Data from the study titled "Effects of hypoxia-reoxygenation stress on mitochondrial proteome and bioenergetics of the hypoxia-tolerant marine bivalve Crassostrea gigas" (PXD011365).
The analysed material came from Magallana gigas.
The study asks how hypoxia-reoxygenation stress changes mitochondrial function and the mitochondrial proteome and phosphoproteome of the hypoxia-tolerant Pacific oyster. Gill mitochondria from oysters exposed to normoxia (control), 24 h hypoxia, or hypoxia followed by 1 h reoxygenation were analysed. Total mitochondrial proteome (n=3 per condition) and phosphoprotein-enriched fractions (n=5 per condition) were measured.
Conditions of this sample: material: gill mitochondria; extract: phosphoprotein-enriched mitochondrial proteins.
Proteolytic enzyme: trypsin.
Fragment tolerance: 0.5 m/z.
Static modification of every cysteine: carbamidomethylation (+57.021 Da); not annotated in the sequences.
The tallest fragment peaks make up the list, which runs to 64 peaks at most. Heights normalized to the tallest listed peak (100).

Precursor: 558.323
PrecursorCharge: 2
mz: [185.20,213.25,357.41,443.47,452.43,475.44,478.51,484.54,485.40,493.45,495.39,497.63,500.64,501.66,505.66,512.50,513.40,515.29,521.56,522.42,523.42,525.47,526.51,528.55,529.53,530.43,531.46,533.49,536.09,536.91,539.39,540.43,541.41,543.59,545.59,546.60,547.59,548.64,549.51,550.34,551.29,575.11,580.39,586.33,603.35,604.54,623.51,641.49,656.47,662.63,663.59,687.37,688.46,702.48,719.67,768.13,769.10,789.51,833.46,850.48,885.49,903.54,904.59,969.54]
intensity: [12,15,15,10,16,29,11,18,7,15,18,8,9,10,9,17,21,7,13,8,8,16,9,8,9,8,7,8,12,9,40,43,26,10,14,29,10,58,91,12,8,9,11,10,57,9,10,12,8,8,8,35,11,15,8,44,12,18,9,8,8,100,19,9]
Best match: IVNSVQGSALK, probability 0.99
Calculated monoisotopic mass: 1114.6346 Da
Matched intensity: 40%
Backbone bonds with an ion: 6 of 10
Ion assignments: 475.44: y5, 603.35: y6, 702.48: y7, 789.51: y8, 903.54: y9, 452.43: y9++, 213.25: b2, 513.40: b5, 641.49: b6, 969.54: b10, 885.49: y9-H2O, 495.39: b5-H2O, 623.51: b6-H2O, 185.20: a2, 549.51: parent-H2O++, 604.54: y6 iso1, 904.59: y9 iso1